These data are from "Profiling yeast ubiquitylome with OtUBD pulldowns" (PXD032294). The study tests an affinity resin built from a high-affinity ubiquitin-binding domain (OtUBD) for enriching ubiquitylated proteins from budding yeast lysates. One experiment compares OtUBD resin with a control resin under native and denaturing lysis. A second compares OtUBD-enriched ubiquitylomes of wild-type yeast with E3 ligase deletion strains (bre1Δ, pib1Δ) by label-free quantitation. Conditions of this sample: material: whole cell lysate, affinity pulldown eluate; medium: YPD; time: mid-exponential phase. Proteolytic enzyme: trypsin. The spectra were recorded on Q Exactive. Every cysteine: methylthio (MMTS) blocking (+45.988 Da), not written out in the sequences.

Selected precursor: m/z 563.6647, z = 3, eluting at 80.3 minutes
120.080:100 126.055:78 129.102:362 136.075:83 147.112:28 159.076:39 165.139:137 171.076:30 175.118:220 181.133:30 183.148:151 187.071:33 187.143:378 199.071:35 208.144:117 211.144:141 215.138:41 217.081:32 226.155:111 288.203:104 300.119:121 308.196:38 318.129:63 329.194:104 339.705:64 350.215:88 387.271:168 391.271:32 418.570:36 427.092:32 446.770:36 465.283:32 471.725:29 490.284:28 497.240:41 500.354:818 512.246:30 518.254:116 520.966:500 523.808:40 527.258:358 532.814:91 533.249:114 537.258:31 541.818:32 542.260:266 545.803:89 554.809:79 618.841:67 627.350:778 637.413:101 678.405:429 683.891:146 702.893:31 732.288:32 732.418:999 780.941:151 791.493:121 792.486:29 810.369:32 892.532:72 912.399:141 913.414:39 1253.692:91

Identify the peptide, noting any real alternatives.
KPPLPTNIEITRPGR (99%)

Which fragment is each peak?
175.118: y1 | 208.144: b2-H2O | 226.155: b2 | 308.196: internal-PPL | 329.194: y3 | 350.215: y6++ | 520.966: y14+++ | 618.841: y11-NH3++ | 627.350: y11++ | 683.891: y12++ | 732.418: y13++ | 780.941: y14++ | 1253.692: y11